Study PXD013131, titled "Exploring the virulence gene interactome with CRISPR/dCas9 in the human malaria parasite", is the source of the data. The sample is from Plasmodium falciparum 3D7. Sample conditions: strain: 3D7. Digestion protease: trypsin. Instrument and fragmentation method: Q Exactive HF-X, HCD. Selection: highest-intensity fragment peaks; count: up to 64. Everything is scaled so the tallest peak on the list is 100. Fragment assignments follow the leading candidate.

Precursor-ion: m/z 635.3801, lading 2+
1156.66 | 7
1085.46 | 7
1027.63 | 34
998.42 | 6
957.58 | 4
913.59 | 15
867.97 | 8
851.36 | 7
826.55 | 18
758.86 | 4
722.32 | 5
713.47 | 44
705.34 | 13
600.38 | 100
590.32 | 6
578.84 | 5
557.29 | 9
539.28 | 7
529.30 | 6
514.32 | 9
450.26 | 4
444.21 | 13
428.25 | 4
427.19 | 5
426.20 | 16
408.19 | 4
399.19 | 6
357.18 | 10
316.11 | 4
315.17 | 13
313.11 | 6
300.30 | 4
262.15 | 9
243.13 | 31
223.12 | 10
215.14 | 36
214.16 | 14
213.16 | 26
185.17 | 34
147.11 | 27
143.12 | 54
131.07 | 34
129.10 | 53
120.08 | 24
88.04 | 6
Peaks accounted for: y5 600.38, y6 +L 713.47, y7 +L 826.55, y8 +S 913.59, y9 +N 1027.63, y9^2 514.32, y10 +E 1156.66, y10^2 578.84, b2 +IE 243.13, b3 +N 357.18, b4 +S 444.21, b5 +L 557.29, b4-H2O 426.20, b5-H2O 539.28, a2 215.14, a5 529.30, int. NSL 315.17, int. NSLL 428.25
Candidate sequences: {"IENSLLPSLKR": "99%"}
Formula: C56H100N16O17; Calculated mass: 1268.7452 Da; Bonds covered: 6 of 10; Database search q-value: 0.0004; Protein's organism: Plasmodium falciparum; Measured neutral mass: 1268.746 Da; Residues the ladder does not order: P7-R11